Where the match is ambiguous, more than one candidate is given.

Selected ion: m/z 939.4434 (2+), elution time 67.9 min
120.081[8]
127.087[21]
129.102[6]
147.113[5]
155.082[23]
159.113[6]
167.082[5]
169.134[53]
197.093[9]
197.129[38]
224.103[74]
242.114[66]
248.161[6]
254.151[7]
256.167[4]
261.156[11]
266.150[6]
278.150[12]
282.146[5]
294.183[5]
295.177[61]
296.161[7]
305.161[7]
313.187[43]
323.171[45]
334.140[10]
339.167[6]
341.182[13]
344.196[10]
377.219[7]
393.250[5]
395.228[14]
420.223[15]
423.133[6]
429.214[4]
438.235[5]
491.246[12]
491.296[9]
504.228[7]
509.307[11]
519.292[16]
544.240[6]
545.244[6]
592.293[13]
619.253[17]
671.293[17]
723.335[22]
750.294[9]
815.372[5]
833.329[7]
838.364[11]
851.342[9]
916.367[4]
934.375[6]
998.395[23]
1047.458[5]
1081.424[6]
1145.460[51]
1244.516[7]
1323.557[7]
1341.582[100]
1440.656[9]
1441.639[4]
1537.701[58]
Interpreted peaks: 147.113 (y1), 261.156 (y3), 491.246 (y5), 592.293 (y6), 723.335 (y7), 838.364 (y8), 998.395 (y9), 1145.460 (y10), 1341.582 (y12), 671.293 (y12++), 1440.656 (y13), 1537.701 (y14), 155.082 (b2), 242.114 (b3), 341.182 (b4), 438.235 (b5), 129.102 (y1-H2O), 224.103 (b3-H2O), 323.171 (b4-H2O), 420.223 (b5-H2O), 519.292 (b6-H2O), 127.087 (a2), 313.187 (a4), 169.134 (VP-CO internal), 197.129 (VP internal), 294.183 (PVP internal), 334.140 (MTT internal), 344.196 (PVF internal), 393.250 (VPVP internal), 423.133 (FC[Carbamidomethyl]D internal), 504.228 (PVFC[Carbamidomethyl] internal), 619.253 (PVFC[Carbamidomethyl]D internal), 750.294 (PVFC[Carbamidomethyl]DM internal), 120.081 (imm. F)
Peptide call: GPSVPVPVFC[Carbamidomethyl]DMTTEGGK
Reliability: 0.99
Molecular formula: C81H128N20O27S2
Error: +1.2 ppm
Explained intensity: 76%
Source protein: Microfibril-associated glycoprotein 4 (MFAP4, P55083)
Location: 61-78
Measured neutral mass: 1876.872 Da
Order not shown by the fragments: G1-P2, P7-V8, T14-E15

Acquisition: The sample is from Homo sapiens. The sample: clinical group: histologically normal; time: adult; material: urinary bladder; extract: basic reversed-phase peptide fractionation; method: basic reversed-phase fractionation, LTQ Orbitrap Elite; fraction: 15. Fragmentation method: HCD.